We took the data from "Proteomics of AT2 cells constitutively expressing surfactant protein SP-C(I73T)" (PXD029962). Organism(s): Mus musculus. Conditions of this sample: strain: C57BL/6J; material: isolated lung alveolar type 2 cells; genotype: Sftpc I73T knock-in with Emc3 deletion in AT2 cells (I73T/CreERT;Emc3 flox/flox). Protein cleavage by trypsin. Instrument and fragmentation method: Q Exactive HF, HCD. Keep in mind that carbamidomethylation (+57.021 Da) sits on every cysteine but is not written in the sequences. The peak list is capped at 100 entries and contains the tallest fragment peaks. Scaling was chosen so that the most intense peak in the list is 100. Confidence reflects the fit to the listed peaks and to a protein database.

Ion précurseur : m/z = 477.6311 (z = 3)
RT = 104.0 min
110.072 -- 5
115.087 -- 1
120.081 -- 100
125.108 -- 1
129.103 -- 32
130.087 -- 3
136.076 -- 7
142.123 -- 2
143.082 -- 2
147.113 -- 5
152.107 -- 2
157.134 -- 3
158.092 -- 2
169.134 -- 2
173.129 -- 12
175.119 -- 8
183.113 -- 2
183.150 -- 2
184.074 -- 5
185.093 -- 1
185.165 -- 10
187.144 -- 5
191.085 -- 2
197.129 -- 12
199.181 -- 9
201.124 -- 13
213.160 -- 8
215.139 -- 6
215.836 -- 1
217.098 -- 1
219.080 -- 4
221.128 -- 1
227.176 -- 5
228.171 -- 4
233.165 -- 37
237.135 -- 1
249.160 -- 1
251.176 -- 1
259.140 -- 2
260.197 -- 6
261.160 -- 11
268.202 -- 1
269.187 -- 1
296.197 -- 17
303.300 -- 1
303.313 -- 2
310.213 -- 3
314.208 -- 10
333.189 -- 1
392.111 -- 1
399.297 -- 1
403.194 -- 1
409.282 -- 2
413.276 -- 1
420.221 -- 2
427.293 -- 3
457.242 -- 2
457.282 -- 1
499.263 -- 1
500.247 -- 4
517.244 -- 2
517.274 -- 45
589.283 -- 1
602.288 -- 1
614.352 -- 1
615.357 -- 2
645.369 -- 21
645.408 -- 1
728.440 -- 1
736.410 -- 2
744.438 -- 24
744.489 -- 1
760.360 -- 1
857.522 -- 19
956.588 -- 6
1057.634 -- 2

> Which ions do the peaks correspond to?
y1 at 175.119, y3 at 333.189, y4 at 420.221, y5 at 517.274, y5++ at 259.140, y6 at 645.369, y7 at 744.438, y8 at 857.522, y9 at 956.588, y10 at 1057.634, b2 at 261.160, y1-NH3 at 158.092, y4-NH3 at 403.194, y5-H2O at 499.263, y5-NH3 at 500.247, b4-H2O at 457.282, a2 at 233.165, int(TV-CO) at 173.129, int(TV-H2O) at 183.113, int(PS) at 185.093, int(VL-CO) at 185.165, int(LT-CO) at 187.144, int(LT-H2O) at 197.129, int(LL-CO) at 199.181, int(TV) at 201.124, int(VL) at 213.160, int(LT) at 215.139, int(LL) at 227.176, int(VK) at 228.171, int(LTV-H2O) at 296.197, int(LTV) at 314.208, int(TVLV) at 413.276, int(LLTV) at 427.293, immonium F at 120.081

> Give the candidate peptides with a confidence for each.
- FLLTVLVKPSGTR (prob. 99%)

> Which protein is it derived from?
Coxsackievirus and adenovirus receptor homolog (Cxadr, P97792), residues 133 to 145.

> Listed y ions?
y1, y3, y4, y5, y6, y7, y8, y9 and y10.

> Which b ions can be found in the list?
b2.